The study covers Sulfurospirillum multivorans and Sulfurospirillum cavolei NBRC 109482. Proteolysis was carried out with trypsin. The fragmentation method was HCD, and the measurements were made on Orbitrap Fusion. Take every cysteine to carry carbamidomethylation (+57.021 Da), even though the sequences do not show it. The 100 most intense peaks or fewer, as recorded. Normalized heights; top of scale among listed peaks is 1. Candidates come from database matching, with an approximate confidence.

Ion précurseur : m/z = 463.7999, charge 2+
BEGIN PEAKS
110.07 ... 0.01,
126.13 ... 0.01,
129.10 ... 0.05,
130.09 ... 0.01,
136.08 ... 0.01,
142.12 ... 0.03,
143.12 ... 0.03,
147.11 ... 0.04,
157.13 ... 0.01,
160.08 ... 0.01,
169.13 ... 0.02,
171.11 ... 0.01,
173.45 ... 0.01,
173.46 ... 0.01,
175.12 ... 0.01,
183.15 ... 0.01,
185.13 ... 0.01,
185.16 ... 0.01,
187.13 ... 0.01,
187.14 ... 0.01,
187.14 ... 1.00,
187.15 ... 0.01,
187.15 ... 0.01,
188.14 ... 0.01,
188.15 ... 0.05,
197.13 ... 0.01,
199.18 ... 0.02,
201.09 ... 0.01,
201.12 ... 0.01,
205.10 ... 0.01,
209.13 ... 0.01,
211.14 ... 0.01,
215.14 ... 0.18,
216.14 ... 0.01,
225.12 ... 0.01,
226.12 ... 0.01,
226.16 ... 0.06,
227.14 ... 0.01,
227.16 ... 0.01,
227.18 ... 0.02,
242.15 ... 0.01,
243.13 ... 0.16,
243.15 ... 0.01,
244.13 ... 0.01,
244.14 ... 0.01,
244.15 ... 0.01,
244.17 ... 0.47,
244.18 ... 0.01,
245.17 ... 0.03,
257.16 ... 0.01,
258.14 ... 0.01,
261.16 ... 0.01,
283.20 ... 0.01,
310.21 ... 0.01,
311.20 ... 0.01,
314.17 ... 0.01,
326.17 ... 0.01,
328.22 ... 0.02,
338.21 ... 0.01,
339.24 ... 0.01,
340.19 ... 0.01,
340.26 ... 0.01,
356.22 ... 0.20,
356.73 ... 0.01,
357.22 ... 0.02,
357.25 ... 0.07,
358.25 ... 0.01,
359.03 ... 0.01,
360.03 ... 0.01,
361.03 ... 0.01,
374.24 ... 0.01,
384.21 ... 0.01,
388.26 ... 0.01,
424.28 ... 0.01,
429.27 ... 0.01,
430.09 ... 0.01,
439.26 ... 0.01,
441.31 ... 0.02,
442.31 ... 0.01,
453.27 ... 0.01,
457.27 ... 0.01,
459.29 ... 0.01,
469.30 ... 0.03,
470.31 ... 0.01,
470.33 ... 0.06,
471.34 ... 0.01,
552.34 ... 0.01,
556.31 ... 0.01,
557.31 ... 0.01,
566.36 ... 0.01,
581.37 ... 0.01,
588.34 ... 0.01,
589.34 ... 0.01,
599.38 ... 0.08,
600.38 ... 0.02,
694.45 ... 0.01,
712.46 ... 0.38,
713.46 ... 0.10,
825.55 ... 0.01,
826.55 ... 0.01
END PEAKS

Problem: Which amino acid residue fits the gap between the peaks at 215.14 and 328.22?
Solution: The separation is 113.08, consistent with leucine or isoleucine (L/I) at residue mass 113.08.

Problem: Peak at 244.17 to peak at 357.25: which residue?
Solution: Delta = 113.08; match: leucine or isoleucine (L/I) (residue mass 113.08).

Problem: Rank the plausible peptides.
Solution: TILEILPK, probability 0.99

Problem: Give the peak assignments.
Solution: a2 at 187.14 | y2 at 244.17 | y6 at 712.46 | int(ILE) at 356.22 | b2 at 215.14 | int(LE) at 243.13 | y6 13C at 713.46 | y5 at 599.38 | y3 at 357.25 | y4 at 470.33 | y2-H2O at 226.16 | y1-H2O at 129.10 | y1 at 147.11 | int(ILEI) at 469.30 | y2 13C at 245.17 | int(IL-CO) at 199.18 | int(ILE) 13C at 357.22 | b3 at 328.22 | y5 13C at 600.38 | int(IL) at 227.18 | y1-NH3 at 130.09 | b4 at 457.27 | y5-H2O at 581.37 | y7 at 825.55 | b2-H2O at 197.13 | b2 13C at 216.14 | int(LE) 13C at 244.14 | y4 13C at 471.34 | y3 13C at 358.25 | int(EILP) at 453.27 | int(LP) at 211.14 | b4-H2O at 439.26 | int(ILE-H2O) at 338.21 | y7 13C at 826.55 | y6 2+ at 356.73 | int(ILEI) 13C at 470.31 | y3-H2O at 339.24 | b3-H2O at 310.21 | int(LP-CO) at 183.15 | y2-NH3 at 227.14 | y2-H2O 13C at 227.16 | y6-H2O at 694.45 | b5-H2O at 552.34 | a4 at 429.27 | int(LE-H2O) at 225.12